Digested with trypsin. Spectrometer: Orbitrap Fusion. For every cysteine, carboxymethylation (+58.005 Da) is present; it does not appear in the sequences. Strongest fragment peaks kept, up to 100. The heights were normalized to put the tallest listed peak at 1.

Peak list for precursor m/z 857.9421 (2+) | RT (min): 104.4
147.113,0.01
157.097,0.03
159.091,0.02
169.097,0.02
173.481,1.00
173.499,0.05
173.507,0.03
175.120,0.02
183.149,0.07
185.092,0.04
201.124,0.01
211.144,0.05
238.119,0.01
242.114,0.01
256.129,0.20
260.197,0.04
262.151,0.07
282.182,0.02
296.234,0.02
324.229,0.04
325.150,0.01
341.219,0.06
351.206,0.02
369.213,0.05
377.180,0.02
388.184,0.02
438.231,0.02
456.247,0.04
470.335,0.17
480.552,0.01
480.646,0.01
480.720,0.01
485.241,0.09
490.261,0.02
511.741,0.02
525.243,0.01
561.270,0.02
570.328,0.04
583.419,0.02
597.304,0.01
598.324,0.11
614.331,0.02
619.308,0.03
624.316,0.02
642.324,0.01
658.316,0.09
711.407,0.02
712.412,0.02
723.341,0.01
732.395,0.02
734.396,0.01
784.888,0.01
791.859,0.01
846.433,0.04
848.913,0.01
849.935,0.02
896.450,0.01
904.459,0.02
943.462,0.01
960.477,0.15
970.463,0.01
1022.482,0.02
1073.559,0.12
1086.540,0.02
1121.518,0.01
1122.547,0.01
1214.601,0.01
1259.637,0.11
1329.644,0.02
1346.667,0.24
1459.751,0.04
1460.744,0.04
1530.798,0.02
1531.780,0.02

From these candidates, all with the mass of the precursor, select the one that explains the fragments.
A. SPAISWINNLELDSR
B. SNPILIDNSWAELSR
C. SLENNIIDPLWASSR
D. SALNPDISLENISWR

A
How many b and y ions match? 18 for A, 2 for B, 3 for C and 1 for D.

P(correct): 0.99
Peaks accounted for: y1 (175.120) | y2 (262.151) | y3 (377.180) | y4 (490.261) | y5 (619.308) | y6 (732.395) | y7 (846.433) | y8 (960.477) | y9 (1073.559) | y10 (1259.637) | y11 (1346.667) | y12 (1459.751) | y13 (1530.798) | b2 (185.092) | b3 (256.129) | b4 (369.213) | b5 (456.247) | b6 (642.324) | y8-NH3 (943.462) | y11-NH3 (1329.644) | b3-H2O (238.119) | b4-H2O (351.206) | b5-H2O (438.231) | b6-H2O (624.316) | a2 (157.097) | a4 (341.219) | a6 (614.331) | int. PAI (282.182) | immonium W (159.091) | y12 iso1 (1460.744)